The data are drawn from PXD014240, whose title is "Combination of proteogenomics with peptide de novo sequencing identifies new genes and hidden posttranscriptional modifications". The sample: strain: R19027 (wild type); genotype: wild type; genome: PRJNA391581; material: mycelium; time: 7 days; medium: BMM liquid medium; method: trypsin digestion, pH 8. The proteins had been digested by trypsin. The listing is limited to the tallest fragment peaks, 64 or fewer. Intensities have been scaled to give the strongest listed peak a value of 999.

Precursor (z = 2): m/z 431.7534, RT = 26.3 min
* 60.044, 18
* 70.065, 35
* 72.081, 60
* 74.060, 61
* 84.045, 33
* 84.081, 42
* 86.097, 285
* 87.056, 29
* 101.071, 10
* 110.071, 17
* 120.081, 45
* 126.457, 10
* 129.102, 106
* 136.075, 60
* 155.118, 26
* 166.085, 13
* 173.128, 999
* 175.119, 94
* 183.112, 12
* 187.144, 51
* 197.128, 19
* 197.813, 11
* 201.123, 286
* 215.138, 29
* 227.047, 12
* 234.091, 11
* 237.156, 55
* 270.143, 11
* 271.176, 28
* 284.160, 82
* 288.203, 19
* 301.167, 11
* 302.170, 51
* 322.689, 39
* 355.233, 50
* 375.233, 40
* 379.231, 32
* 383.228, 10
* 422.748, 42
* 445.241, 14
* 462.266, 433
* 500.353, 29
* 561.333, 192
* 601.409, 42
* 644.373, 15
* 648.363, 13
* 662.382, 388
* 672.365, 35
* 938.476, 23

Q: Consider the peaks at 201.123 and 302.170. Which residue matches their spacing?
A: The interval measures 101.047 and matches threonine (T), residue mass 101.048.

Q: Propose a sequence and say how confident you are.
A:
  SLTVSSLR [99%]

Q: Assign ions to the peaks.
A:
175.119  y1 +R
288.203  y2 +L
375.233  y3 +S
462.266  y4 +S
561.333  y5 +V
662.382  y6 +T
201.123  b2 +SL
302.170  b3 +T
271.176  y2-17
445.241  y4-17
644.373  y6-18
322.689  y6-18(2+)
379.231  y7-18(2+)
183.112  b2-18
284.160  b3-18
383.228  b4-18
60.044  a1
173.128  a2
422.748  p-18(2+)
187.144  internal-LT-28
197.128  internal-LT-18
215.138  internal-LT
72.081  imm. V
74.060  imm. T
86.097  imm. L/I